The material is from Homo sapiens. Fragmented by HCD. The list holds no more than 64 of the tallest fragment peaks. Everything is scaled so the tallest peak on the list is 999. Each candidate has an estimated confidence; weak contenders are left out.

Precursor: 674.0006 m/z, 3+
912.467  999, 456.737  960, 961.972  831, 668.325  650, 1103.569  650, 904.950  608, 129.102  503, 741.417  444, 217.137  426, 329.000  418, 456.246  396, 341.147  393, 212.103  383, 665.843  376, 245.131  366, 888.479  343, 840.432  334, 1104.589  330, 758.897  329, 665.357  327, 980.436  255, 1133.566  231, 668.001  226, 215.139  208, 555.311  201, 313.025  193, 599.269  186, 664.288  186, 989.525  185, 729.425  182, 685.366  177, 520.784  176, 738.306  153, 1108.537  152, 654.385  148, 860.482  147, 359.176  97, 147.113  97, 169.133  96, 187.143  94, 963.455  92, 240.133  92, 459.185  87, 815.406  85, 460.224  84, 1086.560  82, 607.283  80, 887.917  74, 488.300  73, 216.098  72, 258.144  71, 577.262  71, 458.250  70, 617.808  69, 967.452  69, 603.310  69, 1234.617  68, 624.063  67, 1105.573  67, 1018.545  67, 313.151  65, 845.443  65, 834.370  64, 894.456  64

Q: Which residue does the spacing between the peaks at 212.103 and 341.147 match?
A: Between the peaks lies a gap of 129.044, matching glutamate (E), for which the residue mass is 129.043.

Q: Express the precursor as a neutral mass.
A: The expression (m/z − 1.00728) × 3 evaluates to 2018.980 Da.

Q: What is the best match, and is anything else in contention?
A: PNEYFSLEKPPDDELVK (confident, 99%)

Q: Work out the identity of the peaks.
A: 129.102 [y1-H2O]; 147.113 [y1]; 212.103 [b2]; 240.133 [internal EK-H2O]; 258.144 [internal EK]; 313.151 [a3]; 341.147 [b3]; 456.737 [y8++]; 520.784 [y9++]; 668.001 [precursor-H2O+++]; 668.325 [precursor-NH3+++]; 685.366 [y12++]; 738.306 [b6]; 758.897 [y13++]; 815.406 [y7]; 834.370 [b7-NH3]; 840.432 [y14++]; 887.917 [b15++]; 894.456 [y8-H2O]; 904.950 [y15++]; 912.467 [y8]; 961.972 [y16++]; 980.436 [b8]; 1108.537 [b9]

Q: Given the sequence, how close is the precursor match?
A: Computed m/z 674.0018, giving -1.8 ppm error.

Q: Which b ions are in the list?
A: b2, b3, b6, b8, b9 and b15.